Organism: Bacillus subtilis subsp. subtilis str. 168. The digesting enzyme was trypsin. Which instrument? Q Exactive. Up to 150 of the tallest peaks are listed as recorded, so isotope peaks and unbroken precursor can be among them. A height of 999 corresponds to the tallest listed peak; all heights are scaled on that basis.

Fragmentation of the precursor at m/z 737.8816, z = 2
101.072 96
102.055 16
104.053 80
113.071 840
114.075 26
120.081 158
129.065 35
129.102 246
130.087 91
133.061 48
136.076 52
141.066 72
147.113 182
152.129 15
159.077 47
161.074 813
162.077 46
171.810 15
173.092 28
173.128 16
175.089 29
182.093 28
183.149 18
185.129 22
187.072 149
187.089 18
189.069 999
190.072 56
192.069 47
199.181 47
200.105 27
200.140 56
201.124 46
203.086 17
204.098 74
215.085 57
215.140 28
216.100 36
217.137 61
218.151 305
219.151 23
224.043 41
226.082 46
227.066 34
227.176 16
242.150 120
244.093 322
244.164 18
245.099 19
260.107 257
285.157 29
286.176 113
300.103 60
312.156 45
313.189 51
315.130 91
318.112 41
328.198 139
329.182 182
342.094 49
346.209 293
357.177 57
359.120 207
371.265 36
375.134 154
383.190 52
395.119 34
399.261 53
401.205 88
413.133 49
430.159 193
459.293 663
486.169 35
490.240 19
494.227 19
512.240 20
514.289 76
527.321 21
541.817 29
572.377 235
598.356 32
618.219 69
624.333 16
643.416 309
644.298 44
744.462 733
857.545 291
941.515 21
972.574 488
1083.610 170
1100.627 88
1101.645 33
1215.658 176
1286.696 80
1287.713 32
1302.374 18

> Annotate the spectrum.
ion	m/z
y1 +K	147.11
y2 +A	218.15
y3 +Q	346.21
y4 +L	459.29
y5 +I	572.38
y6 +A	643.42
y7 +T	744.46
y8 +I	857.55
y9 +D	972.57
y10 +Q	1100.63
y11 +D	1215.66
y12 +A	1286.70
b2 +GM	189.07
b3 +A	260.11
b4 +D	375.13
b6 +QD	618.22
y1-H2O	129.10
y1-NH3	130.09
y2-H2O	200.14
y2-NH3	201.12
y3-H2O	328.20
y3-NH3	329.18
y10-NH3	1083.61
y10-H2O^2	541.82
b5-NH3	486.17
a2	161.07
internal AD-CO	159.08
internal TA	173.09
internal MA-CO	175.09
internal AI	185.13
internal AD	187.07
internal IL-CO	199.18
internal QA	200.11
internal MA	203.09
internal IT	215.14
internal DQ-CO	216.10
internal IL	227.18
internal LQ	242.15
internal DQ	244.09
internal ITA	286.18
internal LQA	313.19
internal ADQ	315.13
internal MAD	318.11
internal QDI	357.18
internal DQD	359.12
internal ITAI	399.26
internal DITA	401.21
internal ADQD	430.16
immonium Q	101.07
immonium M	104.05
a2 M+1	162.08
b2 M+1	190.07
internal DQ M+1	245.10

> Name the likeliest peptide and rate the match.
GMADQDITAILQAK (prob. 99%)

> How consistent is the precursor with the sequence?
By calculation the m/z is 737.8821, which means an error of -0.7 ppm.

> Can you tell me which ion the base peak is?
The ion b2 gives the peak at m/z 189.069; it corresponds to the first 2 residues (GM), charge 1+.

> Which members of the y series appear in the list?
y1, y2, y3, y4, y5, y6, y7, y8, y9, y10, y11 and y12.

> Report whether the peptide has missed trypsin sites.
Zero.